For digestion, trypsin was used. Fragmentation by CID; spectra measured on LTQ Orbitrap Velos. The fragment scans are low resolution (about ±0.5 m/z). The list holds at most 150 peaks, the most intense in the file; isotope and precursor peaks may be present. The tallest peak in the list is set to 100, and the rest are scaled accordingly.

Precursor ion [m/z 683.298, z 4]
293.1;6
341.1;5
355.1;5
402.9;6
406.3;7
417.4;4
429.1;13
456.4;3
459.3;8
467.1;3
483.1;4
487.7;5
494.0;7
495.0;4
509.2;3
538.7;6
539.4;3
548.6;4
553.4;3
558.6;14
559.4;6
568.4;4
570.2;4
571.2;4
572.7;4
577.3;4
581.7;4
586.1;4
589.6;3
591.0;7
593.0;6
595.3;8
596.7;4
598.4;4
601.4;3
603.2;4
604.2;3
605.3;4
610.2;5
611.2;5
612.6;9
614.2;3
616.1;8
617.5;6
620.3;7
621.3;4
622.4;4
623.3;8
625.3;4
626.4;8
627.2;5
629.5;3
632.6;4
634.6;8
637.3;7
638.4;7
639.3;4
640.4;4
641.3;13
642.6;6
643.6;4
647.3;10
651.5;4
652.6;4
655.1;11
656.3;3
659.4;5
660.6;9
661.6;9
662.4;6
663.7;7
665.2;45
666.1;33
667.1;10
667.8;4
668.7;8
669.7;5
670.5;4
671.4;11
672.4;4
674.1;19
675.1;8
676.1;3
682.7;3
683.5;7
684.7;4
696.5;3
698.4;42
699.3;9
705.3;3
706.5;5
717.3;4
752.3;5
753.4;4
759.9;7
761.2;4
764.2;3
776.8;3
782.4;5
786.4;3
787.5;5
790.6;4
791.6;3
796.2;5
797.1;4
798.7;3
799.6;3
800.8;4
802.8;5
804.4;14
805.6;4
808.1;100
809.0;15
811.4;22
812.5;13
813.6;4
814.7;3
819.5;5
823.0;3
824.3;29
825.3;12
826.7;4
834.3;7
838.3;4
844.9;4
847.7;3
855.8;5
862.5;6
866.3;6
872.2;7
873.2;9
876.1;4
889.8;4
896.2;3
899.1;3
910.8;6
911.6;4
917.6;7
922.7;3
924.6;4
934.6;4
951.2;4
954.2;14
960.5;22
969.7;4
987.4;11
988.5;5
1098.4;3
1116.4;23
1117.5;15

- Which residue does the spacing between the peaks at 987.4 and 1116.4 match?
  The match is glutamate (E): gap 129.0, residue mass 129.0.

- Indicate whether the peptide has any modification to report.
  Yes. What should be reported: oxidation on M2 and oxidation on M20.

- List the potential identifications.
  VM(+15.99)ADDFEYEPWGSYNVIGFM(+15.99)AEK
How sure: high

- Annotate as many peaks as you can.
  641.3 y5+, 698.4 y6+, 811.4 y7+, 808.1 y14++, 954.2 y16++, 824.3 b7+, 987.4 b8+, 1116.4 b9+, 960.5 b16++, 699.3 y6+ isotope, 812.5 y7+ isotope, 825.3 b7+ isotope, 988.5 b8+ isotope, 1117.5 b9+ isotope

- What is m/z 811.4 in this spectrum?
  The annotation at m/z 811.4 is y7+, which stands for the last 7 residues (IGFMAEK), charge 1+.

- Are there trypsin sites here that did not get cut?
  Count: 0.

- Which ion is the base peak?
  m/z 808.1 = y14++; the last 14 residues (PWGSYNVIGFMAEK), charge 2+.

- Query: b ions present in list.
  b7, b8, b9 and b16.